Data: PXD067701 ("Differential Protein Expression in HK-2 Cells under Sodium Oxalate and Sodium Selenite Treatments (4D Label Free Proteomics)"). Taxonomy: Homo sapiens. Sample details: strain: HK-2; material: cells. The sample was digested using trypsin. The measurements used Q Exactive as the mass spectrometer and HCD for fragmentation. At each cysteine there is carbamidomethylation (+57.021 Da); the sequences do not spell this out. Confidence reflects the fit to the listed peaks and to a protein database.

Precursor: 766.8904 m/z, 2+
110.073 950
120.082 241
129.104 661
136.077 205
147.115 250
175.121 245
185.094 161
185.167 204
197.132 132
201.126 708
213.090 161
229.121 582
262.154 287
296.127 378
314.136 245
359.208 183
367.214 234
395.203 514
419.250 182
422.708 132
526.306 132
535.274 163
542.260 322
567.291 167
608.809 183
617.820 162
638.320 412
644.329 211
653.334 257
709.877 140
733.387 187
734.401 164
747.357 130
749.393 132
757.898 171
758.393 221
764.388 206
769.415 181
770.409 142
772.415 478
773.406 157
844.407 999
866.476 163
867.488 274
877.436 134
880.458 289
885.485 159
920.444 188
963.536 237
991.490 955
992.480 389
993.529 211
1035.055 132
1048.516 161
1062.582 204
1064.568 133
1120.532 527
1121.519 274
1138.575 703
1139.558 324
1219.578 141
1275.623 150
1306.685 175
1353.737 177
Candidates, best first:
1. GSLHFNITEDMLR | secure, 99%
Modifications: none
Mass error: +13.6 ppm
Bonds covered: 7 of 12
Precursor neutral mass: 1531.766 Da
Residues whose order the peaks leave open: G1-L3, T8-D10, M11-L12
Fragment annotation:
110.07,immonium H
120.08,immonium F
175.12,y1
367.21,a4
395.20,b4
419.25,y3
638.32,y10^2
769.42,b7
877.44,y7
991.49,y8
1120.53,y9-H2O
1121.52,y9-NH3
1138.58,y9
1275.62,y10